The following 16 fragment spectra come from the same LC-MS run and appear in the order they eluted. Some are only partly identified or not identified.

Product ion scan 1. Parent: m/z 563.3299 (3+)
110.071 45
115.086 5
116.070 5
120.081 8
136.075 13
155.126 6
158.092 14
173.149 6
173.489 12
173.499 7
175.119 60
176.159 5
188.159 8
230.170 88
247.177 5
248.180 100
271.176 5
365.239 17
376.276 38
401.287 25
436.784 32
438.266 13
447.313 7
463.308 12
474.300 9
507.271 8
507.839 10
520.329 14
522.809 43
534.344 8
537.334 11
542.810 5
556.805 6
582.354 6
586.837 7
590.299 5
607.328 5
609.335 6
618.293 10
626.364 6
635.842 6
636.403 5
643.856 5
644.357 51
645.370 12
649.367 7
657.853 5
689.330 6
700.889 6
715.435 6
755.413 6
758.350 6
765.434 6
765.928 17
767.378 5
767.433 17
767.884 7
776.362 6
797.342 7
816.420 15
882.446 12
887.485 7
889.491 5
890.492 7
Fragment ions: {"y1 +R": 175.12, "y3 +LI": 401.29, "y7": 816.42, "b4(2+)": 436.78, "b6(2+) +GN(+0.98)": 522.81, "b7(2+) +Q": 586.84, "b8(2+) +D": 644.36, "b9(2+) +L": 700.89, "y1-NH3": 158.09, "y2-NH3": 271.18, "y5-H2O": 626.36, "b8-NH3(2+)": 635.84, "whole tag": 230.17}
Interpretation: (+229.16)-GK(+229.16)LDGN(+0.98)QDLIR (prob. 95%)
Modified residues: a TMT 6/10/11-plex tag on the N-terminus, a TMT 6/10/11-plex tag on K2 and deamidation on N6; Theoretical neutral mass: 1686.9670 Da; Precursor mass error: +0.5 ppm; Share of listed intensity explained: 39%; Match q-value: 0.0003

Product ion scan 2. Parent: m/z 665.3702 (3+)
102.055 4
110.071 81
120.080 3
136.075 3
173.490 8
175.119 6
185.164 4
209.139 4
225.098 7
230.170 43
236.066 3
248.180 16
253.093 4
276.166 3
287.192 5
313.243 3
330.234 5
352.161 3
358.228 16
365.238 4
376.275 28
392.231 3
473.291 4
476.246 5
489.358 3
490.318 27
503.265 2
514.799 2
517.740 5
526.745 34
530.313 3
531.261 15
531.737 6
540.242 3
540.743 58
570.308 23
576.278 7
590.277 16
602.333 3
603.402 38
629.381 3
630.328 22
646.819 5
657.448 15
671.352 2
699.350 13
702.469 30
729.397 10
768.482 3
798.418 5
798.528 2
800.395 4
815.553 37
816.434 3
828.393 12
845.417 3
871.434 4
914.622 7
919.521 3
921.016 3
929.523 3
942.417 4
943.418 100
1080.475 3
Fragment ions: {"y1 +K(+229.16)": 376.28, "y2 +N": 490.32, "y3 +L": 603.40, "y4 +V": 702.47, "y5 +L": 815.55, "y6 +V": 914.62, "b1 +(+229.16)-G": 287.19, "b2 +A": 358.23, "b4 +PD": 570.31, "b5 +E": 699.35, "b6 +E": 828.39, "b7 +D": 943.42, "b8 +H": 1080.48, "b8(2+)": 540.74, "b9(2+) +V": 590.28, "b10(2+) +L": 646.82, "y2-NH3": 473.29, "y5-NH3": 798.53, "b8-H2O(2+)": 531.74, "a2": 330.23, "a5": 671.35, "a6": 800.40, "int DH-CO": 225.10, "int DH": 253.09, "int DHV": 352.16, "imm E": 102.06, "imm H": 110.07, "whole tag": 230.17}
Interpretation: (+229.16)-GAPDEEDHVLVLNK(+229.16) (prob. 99%)
Modified residues: a TMT 6/10/11-plex tag on the N-terminus and a TMT 6/10/11-plex tag on K14; Theoretical neutral mass: 1993.0886 Da; Precursor mass error: +0.1 ppm; Share of listed intensity explained: 72%; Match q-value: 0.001

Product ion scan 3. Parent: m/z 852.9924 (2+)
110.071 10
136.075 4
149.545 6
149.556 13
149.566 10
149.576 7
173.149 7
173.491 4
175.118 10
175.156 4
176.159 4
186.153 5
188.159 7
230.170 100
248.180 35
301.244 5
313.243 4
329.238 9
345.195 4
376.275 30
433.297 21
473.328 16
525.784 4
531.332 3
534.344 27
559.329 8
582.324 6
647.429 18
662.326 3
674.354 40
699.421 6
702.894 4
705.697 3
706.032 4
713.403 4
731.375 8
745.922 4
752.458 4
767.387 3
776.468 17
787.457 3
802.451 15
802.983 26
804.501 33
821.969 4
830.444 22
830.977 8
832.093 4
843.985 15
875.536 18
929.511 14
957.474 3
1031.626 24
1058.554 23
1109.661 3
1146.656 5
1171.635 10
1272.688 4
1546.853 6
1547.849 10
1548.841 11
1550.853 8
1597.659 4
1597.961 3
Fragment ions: {"y1 +K(+229.16)": 376.28, "y2 +G": 433.30, "y3 +T": 534.34, "y4 +I": 647.43, "y5 +E": 776.47, "y6 +V": 875.54, "y8 +GV": 1031.63, "y9 +D": 1146.66, "b2 +(+229.16)-TK(+100.02)": 559.33, "b3 +D": 674.35, "b4 +G": 731.38, "b5 +V": 830.44, "b6 +V": 929.51, "b7 +E": 1058.55, "b8 +I": 1171.64, "b9 +T": 1272.69, "a2": 531.33, "a5": 802.45, "prec-H2O(2+)": 843.99, "whole tag": 230.17}
Interpretation: (+229.16)-TK(+100.02)DGVVEITGK(+229.16) (prob. 90%)
Modified residues: a TMT 6/10/11-plex tag on the N-terminus, succinylation on K2 and a TMT 6/10/11-plex tag on K11; Theoretical neutral mass: 1703.9711 Da; Precursor mass error: -0.5 ppm; Share of listed intensity explained: 56%; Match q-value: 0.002

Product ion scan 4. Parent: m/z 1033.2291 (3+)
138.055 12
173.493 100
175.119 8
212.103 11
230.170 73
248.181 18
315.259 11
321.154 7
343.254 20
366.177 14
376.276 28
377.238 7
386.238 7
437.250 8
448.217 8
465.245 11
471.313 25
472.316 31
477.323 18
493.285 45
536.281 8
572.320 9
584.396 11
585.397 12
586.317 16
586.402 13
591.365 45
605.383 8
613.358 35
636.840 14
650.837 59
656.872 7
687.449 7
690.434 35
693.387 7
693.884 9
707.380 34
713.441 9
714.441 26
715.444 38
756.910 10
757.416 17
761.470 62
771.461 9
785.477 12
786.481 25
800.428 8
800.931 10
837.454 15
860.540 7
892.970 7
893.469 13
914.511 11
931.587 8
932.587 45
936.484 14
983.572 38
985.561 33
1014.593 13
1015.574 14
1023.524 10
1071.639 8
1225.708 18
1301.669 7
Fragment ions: {"y1 +K(+229.16)": 376.28, "y2 +T": 477.32, "y3 +N": 591.37, "y4 +V": 690.43, "y5 +A": 761.47, "y6 +V": 860.54, "y8 +PN": 1071.64, "y10 +PG": 1225.71, "y10(2+)": 613.36, "y11(2+) +S": 656.87, "b5": 771.46, "b5(2+)": 386.24, "b7 +VD": 985.56, "b7(2+)": 493.29, "b9(2+) +GE": 586.32, "b10(2+) +E": 650.84, "b11(2+) +L": 707.38, "b12(2+) +V": 756.91, "b13(2+) +S": 800.43, "b15(2+) +GQ": 892.97, "b16(2+) +S": 936.48, "b24-H2O(2+)": 1301.67, "int PN": 212.10, "int PGPN": 366.18, "int PGPNV": 465.25, "int PGPNVA": 536.28, "whole tag": 230.17, "b12(2+) iso1": 757.42, "b13(2+) iso1": 800.93, "b15(2+) iso1": 893.47}
Interpretation: (+229.16)-RGSIQVDGEELVSGQSPGPNVAVNTK(+229.16) via the M+1 peak (prob. 99%)
Modified residues: a TMT 6/10/11-plex tag on the N-terminus and a TMT 6/10/11-plex tag on K26; Theoretical neutral mass: 3095.6617 Da; Share of listed intensity explained: 53%; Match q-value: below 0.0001

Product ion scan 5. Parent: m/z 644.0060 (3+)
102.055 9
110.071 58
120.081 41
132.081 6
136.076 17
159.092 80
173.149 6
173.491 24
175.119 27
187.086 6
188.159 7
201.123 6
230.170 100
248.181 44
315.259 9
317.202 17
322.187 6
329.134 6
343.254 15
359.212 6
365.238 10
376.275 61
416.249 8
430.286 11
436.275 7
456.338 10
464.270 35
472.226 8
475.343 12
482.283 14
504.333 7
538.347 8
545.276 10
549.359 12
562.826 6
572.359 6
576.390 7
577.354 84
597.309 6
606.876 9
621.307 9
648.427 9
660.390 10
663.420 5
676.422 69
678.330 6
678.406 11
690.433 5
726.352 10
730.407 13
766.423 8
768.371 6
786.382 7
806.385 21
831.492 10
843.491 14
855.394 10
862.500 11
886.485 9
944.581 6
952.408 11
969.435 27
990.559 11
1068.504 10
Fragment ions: {"y1 +R": 175.12, "y3 +H(+57.02)L": 482.28, "y4 +D": 597.31, "y5 +E": 726.35, "y6 +E": 855.39, "y7 +N": 969.44, "y8 +V": 1068.50, "b1 +(+229.16)-S": 317.20, "b2 +F": 464.27, "b3 +L": 577.35, "b4 +V": 676.42, "b5 +W": 862.50, "y7-NH3": 952.41, "a2": 436.28, "a3": 549.36, "a4": 648.43, "imm E": 102.06, "imm H": 110.07, "imm F": 120.08, "imm W": 159.09, "whole tag": 230.17}
Interpretation: (+229.16)-SFLVWVNEEDH(+57.02)LR (prob. 75%)

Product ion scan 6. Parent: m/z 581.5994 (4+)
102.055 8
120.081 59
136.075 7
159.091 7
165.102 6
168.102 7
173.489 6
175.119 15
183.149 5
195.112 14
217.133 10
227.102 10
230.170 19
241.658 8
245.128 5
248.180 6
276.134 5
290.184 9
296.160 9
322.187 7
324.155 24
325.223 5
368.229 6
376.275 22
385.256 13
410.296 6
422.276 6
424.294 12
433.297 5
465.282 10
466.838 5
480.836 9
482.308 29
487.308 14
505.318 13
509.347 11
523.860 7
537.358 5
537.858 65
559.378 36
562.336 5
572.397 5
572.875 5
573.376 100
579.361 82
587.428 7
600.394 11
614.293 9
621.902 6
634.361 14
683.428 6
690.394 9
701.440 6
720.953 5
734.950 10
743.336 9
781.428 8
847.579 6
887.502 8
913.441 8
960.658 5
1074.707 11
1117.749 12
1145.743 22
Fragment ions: {"y1 +R": 175.12, "y3 +PL": 385.26, "y4 +P": 482.31, "y4(2+)": 241.66, "y5 +P": 579.36, "y5(2+)": 290.18, "b1 +(+229.16)-K(+229.16)": 587.43, "b3 +LF": 847.58, "b3(2+)": 424.29, "b4 +I": 960.66, "b4(2+)": 480.84, "b5(2+) +G": 509.35, "b6 +G": 1074.71, "b6(2+)": 537.86, "b7 +A": 1145.74, "b7(2+)": 573.38, "b8(2+) +P": 621.90, "b10(2+) +PE": 734.95, "y3-NH3": 368.23, "y4-NH3": 465.28, "y5-NH3": 562.34, "y6-NH3": 690.39, "a7": 1117.75, "int PP": 195.11, "int PE": 227.10, "int FQ": 276.13, "int PPE": 324.16, "imm E": 102.06, "imm F": 120.08, "whole tag": 230.17}
Interpretation: (+229.16)-K(+229.16)LFIGGAPPEFQPPPLR via the M+1 peak (prob. 99%)
Modified residues: a TMT 6/10/11-plex tag on the N-terminus and a TMT 6/10/11-plex tag on K1; Theoretical neutral mass: 2321.3666 Da; Share of listed intensity explained: 67%; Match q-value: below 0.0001

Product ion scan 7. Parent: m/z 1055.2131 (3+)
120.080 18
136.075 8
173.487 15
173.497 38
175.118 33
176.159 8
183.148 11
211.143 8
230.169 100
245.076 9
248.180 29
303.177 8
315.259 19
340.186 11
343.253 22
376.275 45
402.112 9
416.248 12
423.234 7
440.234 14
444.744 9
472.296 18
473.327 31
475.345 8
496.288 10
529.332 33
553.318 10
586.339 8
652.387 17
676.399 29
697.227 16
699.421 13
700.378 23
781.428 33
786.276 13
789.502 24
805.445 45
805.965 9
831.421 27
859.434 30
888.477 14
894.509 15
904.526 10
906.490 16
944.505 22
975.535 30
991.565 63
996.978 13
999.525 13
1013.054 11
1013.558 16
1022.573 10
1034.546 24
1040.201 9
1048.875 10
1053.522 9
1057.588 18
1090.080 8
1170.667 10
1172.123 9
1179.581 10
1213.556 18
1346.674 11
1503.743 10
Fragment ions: {"y1 +R": 175.12, "y11": 1213.56, "y18(2+)": 996.98, "y19(2+) +L": 1053.52, "b1 +(+229.16)-L": 343.25, "b2 +E": 472.30, "b3 +N": 586.34, "b4 +N": 700.38, "b5 +M": 831.42, "b6 +L": 944.51, "b7 +L": 1057.59, "b8 +L": 1170.67, "b15(2+)": 975.54, "b18(2+) +AGT": 1090.08, "a1": 315.26, "prec-H2O(3+)": 1048.88, "imm Y": 136.08, "whole tag": 230.17}
Interpretation: (+229.16)-LENNMLLLPSVRPQDAGTYVC(+57.02)TATNR via the M+1 peak (prob. 90%)
Modified residues: a TMT 6/10/11-plex tag on the N-terminus and carbamidomethylation on C21; Theoretical neutral mass: 3161.6164 Da; Share of listed intensity explained: 33%; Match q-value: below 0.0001

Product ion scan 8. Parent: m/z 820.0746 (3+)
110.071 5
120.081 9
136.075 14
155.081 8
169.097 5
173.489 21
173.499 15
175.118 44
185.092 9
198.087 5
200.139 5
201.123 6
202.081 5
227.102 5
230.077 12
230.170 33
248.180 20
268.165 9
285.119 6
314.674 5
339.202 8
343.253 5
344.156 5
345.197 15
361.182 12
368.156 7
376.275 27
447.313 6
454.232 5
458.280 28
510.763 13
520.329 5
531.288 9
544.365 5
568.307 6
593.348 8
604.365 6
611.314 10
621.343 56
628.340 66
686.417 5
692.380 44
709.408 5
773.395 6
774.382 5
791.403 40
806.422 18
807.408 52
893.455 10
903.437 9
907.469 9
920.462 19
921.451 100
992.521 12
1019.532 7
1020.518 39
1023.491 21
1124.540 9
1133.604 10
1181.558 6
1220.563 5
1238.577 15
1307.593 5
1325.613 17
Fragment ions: {"y1 +R": 175.12, "y3 +AD": 361.18, "y5 +GI": 531.29, "y6 +P": 628.34, "y6(2+)": 314.67, "y7 +Y": 791.40, "y9 +TM": 1023.49, "y10 +T": 1124.54, "y11 +G": 1181.56, "y12 +G": 1238.58, "y13 +S": 1325.61, "b1 +(+229.16)-D": 345.20, "b2 +L": 458.28, "b3 +Y": 621.34, "b4 +A": 692.38, "b5 +N(+0.98)": 807.41, "b6 +N": 921.45, "b7 +V": 1020.52, "b8 +L": 1133.60, "y3-NH3": 344.16, "y6-NH3": 611.31, "y7-H2O": 773.40, "y7-NH3": 774.38, "y12-H2O": 1220.56, "y13-H2O": 1307.59, "b6-H2O": 903.44, "a3": 593.35, "a6": 893.46, "a7": 992.52, "int PG": 155.08, "int LS": 201.12, "int SGG": 202.08, "int N(+0.98)N": 230.08, "int PGI": 268.17, "int PGIA": 339.20, "int PGIAD": 454.23, "imm Y": 136.08, "whole tag": 230.17}
Interpretation: (+229.16)-DLYAN(+0.98)NVLSGGTTMYPGIADR (prob. 60%); (+229.16)-DLYANN(+0.98)VLSGGTTMYPGIADR (prob. 40%)
Too few site-determining ions to place the modification firmly.

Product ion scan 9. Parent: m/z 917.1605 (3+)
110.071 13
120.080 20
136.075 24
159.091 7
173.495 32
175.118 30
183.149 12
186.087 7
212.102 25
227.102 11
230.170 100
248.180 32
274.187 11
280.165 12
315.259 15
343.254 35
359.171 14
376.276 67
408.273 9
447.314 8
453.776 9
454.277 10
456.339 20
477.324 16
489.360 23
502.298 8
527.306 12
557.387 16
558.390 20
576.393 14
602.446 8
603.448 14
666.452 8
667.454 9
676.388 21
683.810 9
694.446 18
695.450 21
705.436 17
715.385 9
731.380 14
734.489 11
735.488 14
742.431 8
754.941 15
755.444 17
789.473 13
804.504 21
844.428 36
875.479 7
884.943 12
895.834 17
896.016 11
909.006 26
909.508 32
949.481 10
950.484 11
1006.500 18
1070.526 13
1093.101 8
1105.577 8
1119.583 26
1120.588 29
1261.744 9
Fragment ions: {"y1 +R": 175.12, "y10": 1119.58, "b4": 676.39, "b5 +L": 789.47, "imm F": 120.08, "imm Y": 136.08, "whole tag": 230.17, "y10 iso1": 1120.59}
Interpretation: (+229.16)-FAVELEGQQPISVPPSTNSVVYR via the M+3 peak (prob. 60%)

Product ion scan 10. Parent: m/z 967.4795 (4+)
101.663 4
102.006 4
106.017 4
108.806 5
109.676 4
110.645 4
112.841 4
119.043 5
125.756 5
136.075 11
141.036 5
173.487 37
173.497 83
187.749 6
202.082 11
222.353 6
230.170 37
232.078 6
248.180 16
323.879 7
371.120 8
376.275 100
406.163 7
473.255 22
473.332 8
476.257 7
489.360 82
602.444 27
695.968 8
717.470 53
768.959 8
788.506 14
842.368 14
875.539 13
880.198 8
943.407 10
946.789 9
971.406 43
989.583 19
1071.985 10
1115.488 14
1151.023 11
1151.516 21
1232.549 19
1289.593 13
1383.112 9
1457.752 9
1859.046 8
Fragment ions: {"y1 +K(+229.16)": 376.28, "y2 +L": 489.36, "y3 +L": 602.44, "y4 +D": 717.47, "y5 +A": 788.51, "y6 +S": 875.54, "y7 +N": 989.58, "b16(2+)": 1071.99, "b18(2+) +SA": 1151.02, "b19(2+) +Y": 1232.55, "b22(2+) +LMG": 1383.11, "int NS": 202.08, "imm Y": 136.08, "whole tag": 230.17, "b18(2+) iso1": 1151.52}
Interpretation: (+229.16)-QREEQAEPDGTEEADK(+100.02)SAYLMGLNSADLLK(+229.16) (prob. 35%)

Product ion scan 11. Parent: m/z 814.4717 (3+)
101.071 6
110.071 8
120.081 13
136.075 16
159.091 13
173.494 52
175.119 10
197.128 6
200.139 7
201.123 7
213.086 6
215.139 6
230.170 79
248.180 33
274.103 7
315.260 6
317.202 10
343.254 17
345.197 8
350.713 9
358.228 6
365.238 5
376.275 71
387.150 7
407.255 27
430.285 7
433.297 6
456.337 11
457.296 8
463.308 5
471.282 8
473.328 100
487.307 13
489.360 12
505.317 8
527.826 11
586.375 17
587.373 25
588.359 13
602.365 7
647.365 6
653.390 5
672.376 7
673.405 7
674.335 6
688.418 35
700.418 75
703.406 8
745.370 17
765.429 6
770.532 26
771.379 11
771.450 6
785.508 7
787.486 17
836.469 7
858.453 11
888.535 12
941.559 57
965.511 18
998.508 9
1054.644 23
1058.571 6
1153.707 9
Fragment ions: {"y1 +K(+229.16)": 376.28, "y2 +P": 473.33, "y3 +N": 587.37, "y4 +T": 688.42, "y5 +V": 787.49, "y6 +T": 888.54, "b1 +(+229.16)-L": 343.25, "b2 +S": 430.29, "b3 +G": 487.31, "b4 +V": 586.38, "b5 +N": 700.42, "b7 +IQ": 941.56, "b8 +I": 1054.64, "b9 +V": 1153.71, "a1": 315.26, "int LT-H2O": 197.13, "int TV": 201.12, "int LT": 215.14, "int VGDD": 387.15, "imm Q": 101.07, "whole tag": 230.17}
Interpretation: (+229.16)-LSGVNIQIVGDDLTVTNPK(+229.16) (prob. 99%)
Modified residues: a TMT 6/10/11-plex tag on the N-terminus and a TMT 6/10/11-plex tag on K19; Theoretical neutral mass: 2440.3943 Da; Precursor mass error: -0.4 ppm; Share of listed intensity explained: 55%; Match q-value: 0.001

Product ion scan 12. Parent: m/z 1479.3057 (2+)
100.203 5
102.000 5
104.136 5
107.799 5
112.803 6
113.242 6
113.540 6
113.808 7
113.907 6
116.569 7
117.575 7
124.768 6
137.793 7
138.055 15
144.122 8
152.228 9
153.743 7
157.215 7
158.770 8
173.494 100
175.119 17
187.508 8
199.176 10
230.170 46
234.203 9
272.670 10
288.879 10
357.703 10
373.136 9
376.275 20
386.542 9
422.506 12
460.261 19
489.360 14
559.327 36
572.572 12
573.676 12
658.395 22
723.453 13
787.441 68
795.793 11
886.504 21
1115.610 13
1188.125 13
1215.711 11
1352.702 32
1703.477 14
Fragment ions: {"y1 +R": 175.12, "y9": 1215.71, "b2 +(+229.16)-ET": 460.26, "b3 +V": 559.33, "b4 +V": 658.40, "b5 +E": 787.44, "b6 +V": 886.50, "whole tag": 230.17}
Interpretation: (+229.16)-ETVVEVPQVTWEDIGGLEDVK(+229.16)R via the M+1 peak (prob. 90%)
Modified residues: a TMT 6/10/11-plex tag on the N-terminus and a TMT 6/10/11-plex tag on K21; Theoretical neutral mass: 2955.5959 Da; Share of listed intensity explained: 34%; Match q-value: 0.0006

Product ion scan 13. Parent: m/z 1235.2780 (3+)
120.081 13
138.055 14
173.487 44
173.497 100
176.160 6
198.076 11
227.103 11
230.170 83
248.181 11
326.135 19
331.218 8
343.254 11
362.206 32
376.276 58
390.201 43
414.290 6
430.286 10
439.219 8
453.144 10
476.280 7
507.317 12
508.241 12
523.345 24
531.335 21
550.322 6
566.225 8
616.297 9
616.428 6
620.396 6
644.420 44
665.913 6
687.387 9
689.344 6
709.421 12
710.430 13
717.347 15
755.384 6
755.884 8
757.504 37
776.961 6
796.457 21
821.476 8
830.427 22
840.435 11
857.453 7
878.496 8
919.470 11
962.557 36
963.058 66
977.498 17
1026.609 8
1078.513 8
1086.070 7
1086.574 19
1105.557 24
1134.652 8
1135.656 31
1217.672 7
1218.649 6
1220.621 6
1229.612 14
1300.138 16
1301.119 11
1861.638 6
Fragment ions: {"y1 +K(+229.16)": 376.28, "y2 +M": 507.32, "y3 +I": 620.40, "y5 +NS": 821.48, "y10(2+)": 755.38, "y12(2+) +GI": 840.44, "y14(2+) +SA": 919.47, "y21(2+)": 1300.14, "b1 +(+229.16)-C(+57.02)": 390.20, "b3 +PE": 616.30, "b4 +T": 717.35, "b5 +L": 830.43, "b6 +F": 977.50, "b7 +Q": 1105.56, "b21-H2O(2+)": 1301.12, "a1": 362.21, "prec-NH3(3+)": 1229.61, "imm F": 120.08, "whole tag": 230.17, "y10(2+) iso1": 755.88}
Interpretation: (+229.16)-C(+57.02)PETLFQPSFIGMESAGIH(+57.02)ETTYNSIMK(+229.16) (prob. 35%)

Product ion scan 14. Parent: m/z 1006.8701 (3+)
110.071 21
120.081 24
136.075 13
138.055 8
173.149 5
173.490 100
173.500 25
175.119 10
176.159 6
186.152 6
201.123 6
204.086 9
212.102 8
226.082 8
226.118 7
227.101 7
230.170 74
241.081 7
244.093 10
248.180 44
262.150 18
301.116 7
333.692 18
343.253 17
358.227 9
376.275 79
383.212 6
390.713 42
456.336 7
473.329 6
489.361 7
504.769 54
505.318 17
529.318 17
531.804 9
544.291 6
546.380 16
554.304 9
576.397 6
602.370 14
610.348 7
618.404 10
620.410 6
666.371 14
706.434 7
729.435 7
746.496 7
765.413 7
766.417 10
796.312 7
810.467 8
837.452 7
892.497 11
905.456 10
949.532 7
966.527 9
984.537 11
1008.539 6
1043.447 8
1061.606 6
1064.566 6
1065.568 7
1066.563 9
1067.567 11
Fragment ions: {"y1 +K(+229.16)": 376.28, "y3 +SM(+15.99)": 610.35, "y8": 1067.57, "b1 +(+229.16)-L": 343.25, "b2 +I": 456.34, "b5 +SGE": 729.44, "b6 +Y": 892.50, "imm Y": 136.08, "whole tag": 230.17}
Interpretation: (+229.16)-LISGEYIGALAMSETNAGSDVVSM(+15.99)K(+229.16) via the M+1 peak (prob. 40%)

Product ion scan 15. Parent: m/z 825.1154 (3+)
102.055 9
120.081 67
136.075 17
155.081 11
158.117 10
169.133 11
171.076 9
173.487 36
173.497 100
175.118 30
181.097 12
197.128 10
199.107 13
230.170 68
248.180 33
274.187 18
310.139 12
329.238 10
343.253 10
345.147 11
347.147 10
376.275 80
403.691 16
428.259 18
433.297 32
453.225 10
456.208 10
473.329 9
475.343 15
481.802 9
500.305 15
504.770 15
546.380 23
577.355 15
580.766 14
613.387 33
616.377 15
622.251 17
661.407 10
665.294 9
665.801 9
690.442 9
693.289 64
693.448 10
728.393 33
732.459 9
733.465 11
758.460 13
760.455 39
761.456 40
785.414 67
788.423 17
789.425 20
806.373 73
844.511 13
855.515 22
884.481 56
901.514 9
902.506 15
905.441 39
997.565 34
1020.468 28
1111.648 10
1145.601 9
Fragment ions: {"y1 +R": 175.12, "y5": 616.38, "y7 +GD": 788.42, "y8 +I": 901.51, "b1 +(+229.16)-V": 329.24, "b5": 613.39, "b6 +F": 760.46, "y8-NH3": 884.48, "a6": 732.46, "imm E": 102.06, "imm F": 120.08, "whole tag": 230.17, "a6 iso1": 733.47, "b6 iso1": 761.46, "y7 iso1": 789.43}
Interpretation: (+229.16)-VGVGAFPTEQINEIGDLLQSR via the M+1 peak (prob. 85%)
Modified residues: a TMT 6/10/11-plex tag on the N-terminus; Theoretical neutral mass: 2471.3223 Da; Share of listed intensity explained: 28%; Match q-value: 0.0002

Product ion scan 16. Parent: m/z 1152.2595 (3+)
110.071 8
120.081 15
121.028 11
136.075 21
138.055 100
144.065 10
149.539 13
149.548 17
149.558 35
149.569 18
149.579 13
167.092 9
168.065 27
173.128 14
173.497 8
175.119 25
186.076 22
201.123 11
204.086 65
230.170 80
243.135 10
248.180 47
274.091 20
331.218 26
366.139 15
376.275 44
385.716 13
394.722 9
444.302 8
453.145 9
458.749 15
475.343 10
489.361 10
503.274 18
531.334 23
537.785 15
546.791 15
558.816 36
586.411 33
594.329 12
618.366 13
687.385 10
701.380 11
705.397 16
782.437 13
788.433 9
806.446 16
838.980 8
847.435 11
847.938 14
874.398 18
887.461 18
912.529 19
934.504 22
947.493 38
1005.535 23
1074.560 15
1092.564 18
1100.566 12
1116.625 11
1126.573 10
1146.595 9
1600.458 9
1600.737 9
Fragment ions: {"y1 +R": 175.12, "b1 +(+229.16)-T": 331.22, "b2 +L": 444.30, "b3 +S": 531.33, "b4 +S": 618.37, "b5 +S": 705.40, "b6 +T": 806.45, "b7 +Q": 934.50, "b8 +A": 1005.54, "b9 +S": 1092.56, "b5-H2O": 687.39, "b6-H2O": 788.43, "b9-H2O": 1074.56, "imm F": 120.08, "imm Y": 136.08, "whole tag": 230.17}
Interpretation: (+229.16)-TLSSSTQASIEIDSLYEGIDFYTSITRAR via the M+1 peak (prob. 90%)
Modified residues: a TMT 6/10/11-plex tag on the N-terminus; Theoretical neutral mass: 3452.7514 Da; Share of listed intensity explained: 27%; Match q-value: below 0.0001

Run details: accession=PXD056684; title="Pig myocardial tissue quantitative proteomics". Organism(s): Sus scrofa domesticus. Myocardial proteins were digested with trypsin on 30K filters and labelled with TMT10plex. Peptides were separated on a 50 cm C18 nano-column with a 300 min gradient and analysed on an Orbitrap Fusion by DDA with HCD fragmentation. Proteolysis: trypsin. These are HCD spectra acquired on Orbitrap Fusion.